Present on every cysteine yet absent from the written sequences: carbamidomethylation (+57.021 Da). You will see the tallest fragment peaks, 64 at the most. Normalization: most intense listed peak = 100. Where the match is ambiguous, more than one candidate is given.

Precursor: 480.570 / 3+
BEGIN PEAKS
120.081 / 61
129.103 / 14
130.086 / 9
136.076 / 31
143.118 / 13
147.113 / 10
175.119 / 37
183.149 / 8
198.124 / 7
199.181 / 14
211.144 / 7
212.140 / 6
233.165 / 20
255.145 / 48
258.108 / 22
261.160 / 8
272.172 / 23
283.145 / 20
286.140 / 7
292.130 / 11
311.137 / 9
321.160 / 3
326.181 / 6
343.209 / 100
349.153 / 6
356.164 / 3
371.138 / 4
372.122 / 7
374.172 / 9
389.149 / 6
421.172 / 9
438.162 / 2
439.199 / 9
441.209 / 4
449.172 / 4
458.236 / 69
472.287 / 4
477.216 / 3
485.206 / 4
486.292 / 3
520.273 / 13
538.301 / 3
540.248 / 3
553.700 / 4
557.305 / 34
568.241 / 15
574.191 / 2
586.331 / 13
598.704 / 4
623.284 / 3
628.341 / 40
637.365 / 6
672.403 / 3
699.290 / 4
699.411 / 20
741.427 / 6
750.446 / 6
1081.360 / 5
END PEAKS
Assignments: y3 = 343.209 | y4 = 458.236 | imm(F) = 120.081 | y2-NH3 = 255.145 | y6 = 628.341 | y1 = 175.119 | y5 = 557.305 | imm(Y) = 136.076 | y2 = 272.172 | int(QE) = 258.108 | a2 = 283.145 | b4 = 568.241 | int(YQ) = 292.130 | b3 = 439.199 | b2 = 311.137 | int(EML) = 374.172 | int(YQE) = 421.172 | int(AVD) = 286.140 | y7 = 741.427 | int(QEM) = 389.149 | y3-NH3 = 326.181 | int(QEM-H2O) = 371.138 | y4-NH3 = 441.209 | int(EML-H2O) = 356.164 | a4 = 540.248
Peptide matches:
1. FYQEMLAVDAPR (confidence 0.99)
Molecular formula: C65H98N16O19S
Theoretical neutral mass: 1438.6915 Da
Matched intensity: 71%
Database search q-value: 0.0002
Protein match: Insulin-degrading enzyme (Ide, Q9JHR7)
Position in protein: 939-950
Measured neutral mass: 1438.688 Da
Residues the ladder does not order: F1-Y2

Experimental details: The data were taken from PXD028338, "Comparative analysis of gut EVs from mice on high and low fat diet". The sample derives from Mus musculus. The study asks whether the gut senses metabolic changes and passes them to other tissues through extracellular vesicles. Small intestine-derived extracellular vesicles from mice fed a low-fat diet (healthy) or a high-fat diet (diet-induced prediabetes) were compared by label-free proteomics, with three mice per diet. Conditions of this sample: material: small intestine-derived extracellular vesicles; treatment: high-fat diet; extract: ultracentrifugation and sucrose cushion EV pellet. enzyme=trypsin. For these measurements the instrument was Q Exactive HF.